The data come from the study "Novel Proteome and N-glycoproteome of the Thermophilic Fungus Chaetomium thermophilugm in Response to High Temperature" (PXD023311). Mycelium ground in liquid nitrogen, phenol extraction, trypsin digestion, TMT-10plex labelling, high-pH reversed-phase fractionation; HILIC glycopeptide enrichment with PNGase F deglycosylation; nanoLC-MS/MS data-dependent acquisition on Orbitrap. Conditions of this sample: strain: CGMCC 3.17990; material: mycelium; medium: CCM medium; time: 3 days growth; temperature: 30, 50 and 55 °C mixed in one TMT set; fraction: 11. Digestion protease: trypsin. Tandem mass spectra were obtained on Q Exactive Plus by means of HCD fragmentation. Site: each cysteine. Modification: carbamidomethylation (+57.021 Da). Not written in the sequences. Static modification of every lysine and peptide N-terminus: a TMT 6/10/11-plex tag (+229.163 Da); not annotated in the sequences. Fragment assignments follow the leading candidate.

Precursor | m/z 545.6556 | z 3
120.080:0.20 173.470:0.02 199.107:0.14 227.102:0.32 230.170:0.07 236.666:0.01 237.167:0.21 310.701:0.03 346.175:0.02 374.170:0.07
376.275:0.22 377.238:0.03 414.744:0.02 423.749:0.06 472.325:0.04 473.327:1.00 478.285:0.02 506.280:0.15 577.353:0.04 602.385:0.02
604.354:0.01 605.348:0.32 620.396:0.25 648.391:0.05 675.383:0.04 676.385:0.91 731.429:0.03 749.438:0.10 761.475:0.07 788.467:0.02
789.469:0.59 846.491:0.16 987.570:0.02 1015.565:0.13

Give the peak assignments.
imm. F at 120.080, int PE-28 at 199.107, int PE at 227.102, tag ion at 230.170, y2(2+) at 237.167, y3(2+) at 310.701, int PEF at 374.170, y1 at 376.275, b1 at 377.238, y5-18(2+) at 414.744, y5(2+) at 423.749, y2 at 473.327, a2 at 478.285, b2 at 506.280, a3 at 577.353, y3-18 at 602.385, b3 at 605.348, y3 at 620.396, a4 at 648.391, b4 at 676.385, y4-18 at 731.429, y4 at 749.438, a5 at 761.475, b5 at 789.469, y5 at 846.491, a7 at 987.570, b7 at 1015.565

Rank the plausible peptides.
FEVALPEFPK
ID confidence: secure

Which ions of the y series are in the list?
y1, y2, y3, y4 and y5.

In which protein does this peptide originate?
ATP-dependent RNA helicase SUB2 (CTHT_0012740, G0S189, Chaetomium thermophilum), residues 414 to 423.